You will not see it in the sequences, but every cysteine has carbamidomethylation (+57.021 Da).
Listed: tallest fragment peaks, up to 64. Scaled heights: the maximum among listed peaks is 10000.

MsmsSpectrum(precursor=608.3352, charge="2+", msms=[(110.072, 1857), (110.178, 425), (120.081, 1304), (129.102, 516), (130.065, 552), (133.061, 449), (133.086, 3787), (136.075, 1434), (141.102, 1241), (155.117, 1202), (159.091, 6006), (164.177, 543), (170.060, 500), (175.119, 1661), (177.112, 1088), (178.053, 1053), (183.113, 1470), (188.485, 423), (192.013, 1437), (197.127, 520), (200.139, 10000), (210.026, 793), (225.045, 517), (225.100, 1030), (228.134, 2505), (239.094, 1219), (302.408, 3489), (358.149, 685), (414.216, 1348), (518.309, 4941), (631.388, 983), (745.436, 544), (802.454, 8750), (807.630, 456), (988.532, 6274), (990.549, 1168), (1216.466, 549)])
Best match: NLWGNLPVFR
Reliability: 99%
Mods: none | Molecular formula: C58H86N16O13 | Share of listed intensity explained: 63% | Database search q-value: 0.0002 | Observed mass: 1214.656 Da | Stretches of unproven order: N1-L2, P7-F9
Peak annotations: y(1) = 175.119; y(4) = 518.309; y(5) = 631.388; y(6) = 745.436; y(7) = 802.454; y(8) = 988.532; b(2) = 228.134; b(3) = 414.216; a(2) = 200.139; internal PV = 197.127; internal WGN = 358.149; imm. F = 120.081; imm. W = 159.091

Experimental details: Cleavage enzyme: trypsin. Tandem mass spectra were obtained on Orbitrap Fusion. Where isotope peaks gave a fragment's charge, it was converted to its singly charged m/z.